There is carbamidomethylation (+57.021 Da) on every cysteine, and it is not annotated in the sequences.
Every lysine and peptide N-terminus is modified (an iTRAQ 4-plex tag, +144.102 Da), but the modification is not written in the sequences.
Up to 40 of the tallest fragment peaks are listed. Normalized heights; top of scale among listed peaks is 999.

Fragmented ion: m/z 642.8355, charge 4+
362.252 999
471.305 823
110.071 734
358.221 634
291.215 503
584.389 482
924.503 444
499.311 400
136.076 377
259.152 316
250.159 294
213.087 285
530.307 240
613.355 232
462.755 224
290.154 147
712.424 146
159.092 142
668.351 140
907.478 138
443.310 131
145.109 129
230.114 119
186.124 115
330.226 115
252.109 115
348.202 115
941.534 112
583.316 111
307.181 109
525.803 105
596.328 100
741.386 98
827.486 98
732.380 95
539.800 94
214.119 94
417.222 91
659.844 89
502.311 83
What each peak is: 291.215: y1, 362.252: y2, 499.311: y3, 250.159: y3²⁺, 613.355: y4, 307.181: y4²⁺, 712.424: y5, 924.503: y7, 462.755: y7²⁺, 259.152: b1, 358.221: b2, 471.305: b3, 584.389: b4, 827.486: b6, 941.534: b7, 539.800: b8²⁺, 583.316: b9²⁺, 741.386: b12²⁺, 596.328: y4-NH3, 348.202: y5-NH3²⁺, 907.478: y7-NH3, 668.351: b11-H2O²⁺, 732.380: b12-H2O²⁺, 330.226: a2, 443.310: a3, 186.124: int(VN-CO), 213.087: int(PD), 214.119: int(VN), 230.114: int(TQ), 252.109: int(NH), 110.071: imm. H, 136.076: imm. Y, 159.092: imm. W, 145.109: whole tag
Peptide: NVIIWGNHSSTQYPDVNHAK (confident)
Precursor error: +0.2 ppm; Cleavages seen: 15 of 19; Organism: Mus musculus; Observed mass: 2567.313 Da; Order taken from the database: W5-G6, S10-Q12, P14-D15

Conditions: Biological source: Mus musculus. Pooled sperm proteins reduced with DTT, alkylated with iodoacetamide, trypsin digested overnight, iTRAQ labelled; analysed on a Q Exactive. The sample: material: sperm; itraq mix: Cmtm4 knockout and wild type. The protein sample was treated with trypsin for digestion. The instrument used was Q Exactive.